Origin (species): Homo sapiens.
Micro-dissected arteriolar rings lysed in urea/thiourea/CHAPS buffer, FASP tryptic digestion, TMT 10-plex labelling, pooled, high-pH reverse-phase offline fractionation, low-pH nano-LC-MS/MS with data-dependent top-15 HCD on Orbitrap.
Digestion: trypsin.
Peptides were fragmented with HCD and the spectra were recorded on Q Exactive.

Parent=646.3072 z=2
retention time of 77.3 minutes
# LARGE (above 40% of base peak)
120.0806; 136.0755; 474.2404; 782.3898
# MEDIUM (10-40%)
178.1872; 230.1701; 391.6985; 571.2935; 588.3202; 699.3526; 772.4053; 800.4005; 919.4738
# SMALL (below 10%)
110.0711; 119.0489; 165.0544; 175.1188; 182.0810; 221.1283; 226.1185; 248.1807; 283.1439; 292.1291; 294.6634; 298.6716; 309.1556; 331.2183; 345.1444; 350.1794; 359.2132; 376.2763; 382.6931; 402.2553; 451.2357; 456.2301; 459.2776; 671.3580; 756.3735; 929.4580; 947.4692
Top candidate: (+229.16)-EDPQTFYY [confident]
Source protein: Serotransferrin (TF, P02787)
Residues: 108-115
Organism: Homo sapiens
Neutral mass: 1290.600 Da
Ion assignments: 120.0806 immonium F | 136.0755 immonium Y | 182.0810 y1 | 226.1185 internal-PQ | 230.1701 cleaved tag | 331.2183 a1 | 345.1444 y2 | 359.2132 b1 | 456.2301 b2-H2O | 474.2404 b2 | 571.2935 b3 | 671.3580 a4 | 699.3526 b4 | 772.4053 a5 | 782.3898 b5-H2O | 800.4005 b5 | 919.4738 a6 | 929.4580 b6-H2O | 947.4692 b6